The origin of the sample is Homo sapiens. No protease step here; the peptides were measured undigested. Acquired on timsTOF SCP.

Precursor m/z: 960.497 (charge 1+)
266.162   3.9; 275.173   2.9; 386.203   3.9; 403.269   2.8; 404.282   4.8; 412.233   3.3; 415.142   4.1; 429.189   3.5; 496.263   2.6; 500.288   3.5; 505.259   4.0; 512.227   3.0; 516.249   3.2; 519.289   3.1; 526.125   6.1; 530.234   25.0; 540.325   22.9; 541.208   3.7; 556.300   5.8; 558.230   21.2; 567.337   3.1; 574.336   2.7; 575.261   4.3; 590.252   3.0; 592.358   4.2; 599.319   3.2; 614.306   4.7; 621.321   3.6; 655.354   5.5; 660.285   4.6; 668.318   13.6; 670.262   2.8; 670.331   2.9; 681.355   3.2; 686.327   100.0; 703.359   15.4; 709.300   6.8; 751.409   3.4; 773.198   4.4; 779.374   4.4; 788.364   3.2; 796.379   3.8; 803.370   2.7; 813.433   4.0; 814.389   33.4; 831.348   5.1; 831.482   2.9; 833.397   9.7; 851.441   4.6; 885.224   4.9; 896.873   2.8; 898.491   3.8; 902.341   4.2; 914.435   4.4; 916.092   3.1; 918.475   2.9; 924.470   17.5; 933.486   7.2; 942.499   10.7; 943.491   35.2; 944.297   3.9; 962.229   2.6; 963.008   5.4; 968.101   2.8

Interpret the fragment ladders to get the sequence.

At charge 1+, a precursor m/z of 960.497 gives a neutral mass of 959.490 Da.

Reading the y ions from the C-terminus, with water plus a proton (19.018) as the start:
y2 275.173: +256.155 = a gap that may be K + Q (this step gives no order)
y3 403.269: +128.096 = K
y4 540.325: +137.056 = H
y5 655.354: +115.029 = D
y7 813.433: +158.079 = a gap that may be A + S, or G + T (this step gives no order)
End of the y ladder to MH+: 147.06 = F

b ions: N-terminus first, starting mass one proton (1.007):
b? 558.230: +557.223 = a gap (residues unknown)
b? 686.327: +128.097 = K
b? 814.389: +128.062 = Q
Delta (MH+ - H2O - last b): 128.10 = K

Combined: F<158.079>DHKQK. These steps give only the mass of each gap.

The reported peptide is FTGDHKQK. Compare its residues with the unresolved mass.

158.079 = TG (calculated 158.069)
Peptide mass: 959.482 Da (calculated).

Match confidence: 99%
What each peak is: 275.173 = y2 +QK, 403.269 = y3 +K, 540.325 = y4 +H, 655.354 = y5 +D, 813.433 = y7 +TG, 558.230 = b5, 686.327 = b6 +K, 814.389 = b7 +Q, 668.318 = b6-H2O, 796.379 = b7-H2O, 530.234 = a5, 266.162 = int. HK